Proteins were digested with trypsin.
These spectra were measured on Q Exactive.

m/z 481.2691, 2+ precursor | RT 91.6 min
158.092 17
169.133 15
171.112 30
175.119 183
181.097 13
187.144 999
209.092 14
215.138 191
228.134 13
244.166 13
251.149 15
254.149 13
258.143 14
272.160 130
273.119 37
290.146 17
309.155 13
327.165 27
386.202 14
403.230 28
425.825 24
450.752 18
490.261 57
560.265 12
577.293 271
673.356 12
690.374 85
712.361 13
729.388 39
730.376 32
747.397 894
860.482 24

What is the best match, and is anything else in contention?
TLGLSSIDR, 99%

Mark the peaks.
a2: 187.144
y7: 747.397
y5: 577.293
b2: 215.138
y1: 175.119
b3: 272.160
y6: 690.374
y4: 490.261
y7-H2O: 729.388
y2-NH3: 273.119
y7-NH3: 730.376
LG internal: 171.112
y3: 403.230
y8: 860.482
y1-NH3: 158.092
y2: 290.146
GLS internal: 258.143
y3-NH3: 386.202
b3-H2O: 254.149
a3: 244.166
y6-NH3: 673.356
y5-NH3: 560.265

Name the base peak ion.
The peak at m/z 187.144 is a2: the first 2 residues (TL), charge 1+, minus CO.

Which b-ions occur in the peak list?
b2 and b3.

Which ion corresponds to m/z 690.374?
Peak at m/z 690.374, assigned y6: the last 6 residues (LSSIDR), charge 1+.